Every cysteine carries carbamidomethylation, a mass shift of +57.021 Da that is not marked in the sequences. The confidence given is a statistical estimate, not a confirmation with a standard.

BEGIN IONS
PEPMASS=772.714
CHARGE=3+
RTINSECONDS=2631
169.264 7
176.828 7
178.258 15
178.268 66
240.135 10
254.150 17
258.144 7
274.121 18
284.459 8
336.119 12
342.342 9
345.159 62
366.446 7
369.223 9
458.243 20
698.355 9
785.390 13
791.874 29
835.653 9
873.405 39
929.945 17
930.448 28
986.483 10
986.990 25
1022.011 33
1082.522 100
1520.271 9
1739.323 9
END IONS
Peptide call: LCALLYGDAEKPAESGGSQPPR
Estimated confidence: 90%
Modified residues: only the fixed ones
Monoisotopic mass: 2315.1216 Da
Cleavages seen: 9 of 21
Source protein: Glutamate decarboxylase 2 (GAD2, A0A2I3M8B4)
Peak labels: 369.223 -> y3, 698.355 -> y7, 785.390 -> y8, 1082.522 -> y11, 791.874 -> y16^2, 873.405 -> y17^2, 929.945 -> y18^2, 986.483 -> y19^2, 1022.011 -> y20^2, 274.121 -> b2, 345.159 -> b3, 458.243 -> b4, 240.135 -> EK-H2O internal, 258.144 -> EK internal, 336.119 -> YGD internal, 930.448 -> y18^2 M+1

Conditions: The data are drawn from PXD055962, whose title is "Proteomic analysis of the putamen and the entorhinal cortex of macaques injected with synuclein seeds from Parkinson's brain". Putamen and entorhinal cortex patches lysed in RIPA; 5 µg protein short SDS-PAGE, in-gel trypsin digestion, peptide extraction; label-free LC-MS/MS on Orbitrap Fusion Lumos. The sample: organism: Papio (baboon). The digest was prepared with trypsin. Spectra from Orbitrap Fusion Lumos, fragmentation method HCD.